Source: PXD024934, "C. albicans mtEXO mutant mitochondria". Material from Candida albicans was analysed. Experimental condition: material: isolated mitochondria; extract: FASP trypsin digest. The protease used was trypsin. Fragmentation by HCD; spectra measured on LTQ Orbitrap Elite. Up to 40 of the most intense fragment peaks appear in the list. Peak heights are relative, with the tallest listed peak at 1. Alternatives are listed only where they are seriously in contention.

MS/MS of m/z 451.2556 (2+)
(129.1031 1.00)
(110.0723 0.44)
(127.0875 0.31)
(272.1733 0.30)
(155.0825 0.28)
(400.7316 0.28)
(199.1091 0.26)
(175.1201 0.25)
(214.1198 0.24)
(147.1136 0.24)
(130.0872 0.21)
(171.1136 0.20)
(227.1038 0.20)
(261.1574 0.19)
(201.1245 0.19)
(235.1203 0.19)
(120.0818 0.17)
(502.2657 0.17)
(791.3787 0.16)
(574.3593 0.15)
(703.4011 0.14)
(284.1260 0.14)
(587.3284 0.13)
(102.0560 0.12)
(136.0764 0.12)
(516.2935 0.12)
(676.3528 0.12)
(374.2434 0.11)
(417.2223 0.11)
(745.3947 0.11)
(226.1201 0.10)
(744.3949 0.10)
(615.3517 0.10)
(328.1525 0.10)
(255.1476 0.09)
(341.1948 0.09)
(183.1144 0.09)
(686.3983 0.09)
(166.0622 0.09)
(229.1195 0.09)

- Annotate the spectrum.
  147.1136 y1 +K, 261.1574 y2 +N, 374.2434 y3 +L, 574.3593 y5 +TV, 703.4011 y6 +E, 400.7316 y7 2+ +P, 199.1091 b2 +TP, 328.1525 b3 +E, 129.1031 y1-H2O, 130.0872 y1-NH3, 171.1136 a2, 102.0560 imm(E)

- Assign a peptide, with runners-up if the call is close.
  TPETVLNK
Match confidence: 0.99
Probable co-eluting peptide: GPEITEPR (2+), giving 155.0825 b2, 175.1201 y1, 272.1733 y2, 284.1260 b3, 502.2657 y4, 615.3517 y5, 744.3949 y6